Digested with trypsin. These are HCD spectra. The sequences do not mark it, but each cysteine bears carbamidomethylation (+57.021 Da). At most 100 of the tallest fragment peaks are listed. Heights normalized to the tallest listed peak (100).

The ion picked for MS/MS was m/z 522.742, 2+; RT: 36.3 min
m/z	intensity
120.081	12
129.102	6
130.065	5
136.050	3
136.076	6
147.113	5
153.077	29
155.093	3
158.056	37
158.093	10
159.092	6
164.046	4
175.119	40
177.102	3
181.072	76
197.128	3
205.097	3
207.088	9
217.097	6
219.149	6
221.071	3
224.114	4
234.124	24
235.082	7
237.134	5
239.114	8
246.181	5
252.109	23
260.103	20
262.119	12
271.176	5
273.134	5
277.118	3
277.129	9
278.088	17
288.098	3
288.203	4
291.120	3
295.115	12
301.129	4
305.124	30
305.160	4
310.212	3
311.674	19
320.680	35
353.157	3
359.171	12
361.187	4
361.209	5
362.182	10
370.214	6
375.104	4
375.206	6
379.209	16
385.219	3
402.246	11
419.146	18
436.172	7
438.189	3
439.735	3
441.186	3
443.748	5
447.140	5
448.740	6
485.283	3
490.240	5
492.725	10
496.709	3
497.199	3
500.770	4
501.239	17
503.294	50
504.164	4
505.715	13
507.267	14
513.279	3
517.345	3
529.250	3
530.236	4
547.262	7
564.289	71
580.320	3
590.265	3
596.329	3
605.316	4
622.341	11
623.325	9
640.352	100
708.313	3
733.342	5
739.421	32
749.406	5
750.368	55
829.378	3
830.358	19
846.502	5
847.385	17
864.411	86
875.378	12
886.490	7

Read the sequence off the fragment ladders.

In neutral form, the 2+ precursor at m/z 522.742 has a mass of 1043.469 Da.

Start at 19.018 (water plus a proton) and follow the y series from the C-terminus:
y1 175.119: +156.101 = R
y3 379.209: +204.090 = a gap consistent with F + G
y4 507.267: +128.058 = Q
y5 564.289: +57.022 = G
y6 750.368: +186.079 = W
y7 864.411: +114.043 = N
Step from the final y ion to the whole peptide (MH+): 180.07 = H with the terminal +43.01

b series, N-terminal end first, starting from the mass of a proton (1.007):
b1 181.072: +180.065 = H with the terminal +43.01
b2 295.115: +114.043 = N

Combined: [Carbamyl]-HNWGQ<gap 204.090>R. These steps give only the mass of each gap.

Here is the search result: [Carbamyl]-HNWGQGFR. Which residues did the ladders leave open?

GF weighs 204.090, for the gap of 204.090.
The whole peptide comes to 1043.469 Da, against 1043.469 measured.

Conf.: 99%
Assignments: 120.081 [immonium F], 153.077 [a1], 158.093 [y1-NH3], 159.092 [immonium W], 175.119 [y1], 181.072 [b1], 278.088 [b2-NH3], 295.115 [b2], 305.160 [y2-NH3], 362.182 [y3-NH3], 379.209 [y3], 490.240 [y4-NH3], 507.267 [y4], 547.262 [y5-NH3], 564.289 [y5], 733.342 [y6-NH3], 750.368 [y6], 847.385 [y7-NH3], 864.411 [y7]